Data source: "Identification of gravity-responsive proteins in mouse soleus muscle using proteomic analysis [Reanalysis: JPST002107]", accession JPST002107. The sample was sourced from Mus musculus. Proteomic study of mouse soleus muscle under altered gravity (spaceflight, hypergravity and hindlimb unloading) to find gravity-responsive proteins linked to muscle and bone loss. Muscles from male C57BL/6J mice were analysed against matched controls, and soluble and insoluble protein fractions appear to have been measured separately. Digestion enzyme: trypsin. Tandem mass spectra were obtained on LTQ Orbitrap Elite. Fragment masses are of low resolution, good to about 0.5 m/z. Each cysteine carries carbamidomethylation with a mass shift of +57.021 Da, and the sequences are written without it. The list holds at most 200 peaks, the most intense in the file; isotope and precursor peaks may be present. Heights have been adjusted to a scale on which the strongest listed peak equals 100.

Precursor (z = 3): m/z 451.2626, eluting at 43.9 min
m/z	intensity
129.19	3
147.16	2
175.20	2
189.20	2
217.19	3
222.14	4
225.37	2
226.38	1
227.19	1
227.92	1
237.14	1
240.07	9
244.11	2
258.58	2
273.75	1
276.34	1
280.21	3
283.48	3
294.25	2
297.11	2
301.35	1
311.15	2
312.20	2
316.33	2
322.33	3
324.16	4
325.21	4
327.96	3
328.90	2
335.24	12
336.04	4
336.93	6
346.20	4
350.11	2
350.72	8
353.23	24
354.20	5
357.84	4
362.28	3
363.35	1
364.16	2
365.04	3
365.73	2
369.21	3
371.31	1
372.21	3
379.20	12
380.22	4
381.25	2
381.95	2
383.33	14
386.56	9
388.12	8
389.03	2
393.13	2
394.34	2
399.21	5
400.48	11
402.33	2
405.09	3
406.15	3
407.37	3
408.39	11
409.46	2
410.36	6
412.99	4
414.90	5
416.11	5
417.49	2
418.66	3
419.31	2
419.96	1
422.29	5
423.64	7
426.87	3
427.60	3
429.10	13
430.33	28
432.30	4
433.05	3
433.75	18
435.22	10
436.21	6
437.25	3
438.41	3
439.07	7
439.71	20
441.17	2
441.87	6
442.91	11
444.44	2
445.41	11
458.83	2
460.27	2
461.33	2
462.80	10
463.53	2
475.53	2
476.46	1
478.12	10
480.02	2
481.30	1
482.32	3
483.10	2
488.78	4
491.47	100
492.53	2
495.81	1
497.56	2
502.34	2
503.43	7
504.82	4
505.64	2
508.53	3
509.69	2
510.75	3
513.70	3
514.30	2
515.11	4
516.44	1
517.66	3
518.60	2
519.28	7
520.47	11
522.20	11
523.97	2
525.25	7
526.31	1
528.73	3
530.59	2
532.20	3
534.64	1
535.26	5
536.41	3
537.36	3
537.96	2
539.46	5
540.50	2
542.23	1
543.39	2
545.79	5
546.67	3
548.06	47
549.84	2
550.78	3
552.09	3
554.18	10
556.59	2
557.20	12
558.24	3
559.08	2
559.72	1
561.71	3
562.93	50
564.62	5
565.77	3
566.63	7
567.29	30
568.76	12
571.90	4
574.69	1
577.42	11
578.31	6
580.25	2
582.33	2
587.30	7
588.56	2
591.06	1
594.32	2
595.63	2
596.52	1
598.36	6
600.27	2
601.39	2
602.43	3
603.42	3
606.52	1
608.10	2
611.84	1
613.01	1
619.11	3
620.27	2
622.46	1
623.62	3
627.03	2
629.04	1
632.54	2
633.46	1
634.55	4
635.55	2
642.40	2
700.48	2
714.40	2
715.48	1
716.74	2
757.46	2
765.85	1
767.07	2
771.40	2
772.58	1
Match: not identified
Neutral mass: 1350.766 Da